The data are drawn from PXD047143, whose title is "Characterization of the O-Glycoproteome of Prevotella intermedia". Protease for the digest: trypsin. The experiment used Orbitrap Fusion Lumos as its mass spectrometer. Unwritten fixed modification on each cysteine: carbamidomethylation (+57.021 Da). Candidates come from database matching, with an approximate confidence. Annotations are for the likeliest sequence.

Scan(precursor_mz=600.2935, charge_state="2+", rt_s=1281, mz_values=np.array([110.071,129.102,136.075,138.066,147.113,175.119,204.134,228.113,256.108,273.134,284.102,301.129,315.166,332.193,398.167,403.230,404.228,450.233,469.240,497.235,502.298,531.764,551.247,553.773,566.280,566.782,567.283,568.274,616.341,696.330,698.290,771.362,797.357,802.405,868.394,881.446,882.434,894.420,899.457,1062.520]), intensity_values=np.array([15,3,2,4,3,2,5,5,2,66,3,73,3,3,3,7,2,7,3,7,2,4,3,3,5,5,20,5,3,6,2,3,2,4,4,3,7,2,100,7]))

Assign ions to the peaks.
147.113  y_1
204.134  y_2
332.193  y_3
403.230  y_4
502.298  y_5
616.341  y_6
802.405  y_8
899.457  y_9
450.233  y_9++
1062.520  y_10
531.764  y_10++
301.129  b_2
698.290  b_6
797.357  b_7
868.394  b_8
129.102  y_1-H2O
315.166  y_3-NH3
881.446  y_9-H2O
882.434  y_9-NH3
273.134  a_2
398.167  int(PGEN)
497.235  int(PGENV)
568.274  int(PGENVA)
110.071  imm H
136.075  imm Y

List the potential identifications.
- HYPGENVAQGK 0.99

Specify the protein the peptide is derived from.
Large ribosomal subunit protein bL27 (rpmA, A0A0H5B463), residues 45 to 55.

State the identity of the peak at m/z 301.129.
The ion b_2 gives the peak at m/z 301.129; it corresponds to the first 2 residues (HY), charge 1+.